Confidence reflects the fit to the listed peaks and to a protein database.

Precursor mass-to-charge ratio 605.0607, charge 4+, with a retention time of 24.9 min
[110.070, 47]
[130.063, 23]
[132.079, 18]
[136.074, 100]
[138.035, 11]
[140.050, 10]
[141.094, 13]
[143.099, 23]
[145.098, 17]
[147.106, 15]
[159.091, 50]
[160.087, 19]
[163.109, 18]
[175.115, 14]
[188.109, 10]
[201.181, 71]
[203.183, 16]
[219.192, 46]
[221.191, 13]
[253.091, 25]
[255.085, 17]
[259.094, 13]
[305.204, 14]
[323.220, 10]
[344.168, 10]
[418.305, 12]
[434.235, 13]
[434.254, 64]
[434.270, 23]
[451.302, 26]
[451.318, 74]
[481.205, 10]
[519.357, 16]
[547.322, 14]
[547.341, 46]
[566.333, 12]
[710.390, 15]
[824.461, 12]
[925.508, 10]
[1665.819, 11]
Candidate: (itraq8)-ELYNTPYHDIDWDK(itraq8) [99%]
Mods: an iTRAQ 8-plex tag on the N-terminus and an iTRAQ 8-plex tag on K14
Formula: C97[13C]14H161N25[15N]2O33
Theoretical neutral mass: 2416.2160 Da
Share of listed intensity explained: 48%
Precursor neutral mass: 2416.214 Da
Order taken from the database: P6-I10, W12-D13
Assigned peaks: 136.074 -> imm(Y) | 451.318 -> y1 | 434.254 -> b1 | 159.091 -> imm(W) | 110.070 -> imm(H) | 547.341 -> b2 | 519.357 -> a2 | 710.390 -> b3 | 434.235 -> y4(2+) | 824.461 -> b4 | 1665.819 -> b11 | 925.508 -> b5 | 481.205 -> int HDID

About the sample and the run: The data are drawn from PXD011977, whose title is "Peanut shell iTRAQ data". The sample is from Arachis hypogaea. Experimental condition: run type: fraction series; material: shell; extract: high-pH reversed-phase peptide fraction; itraq channels: mixed treatment conditions. Protease: trypsin. The experiment used TripleTOF 5600 as its mass spectrometer.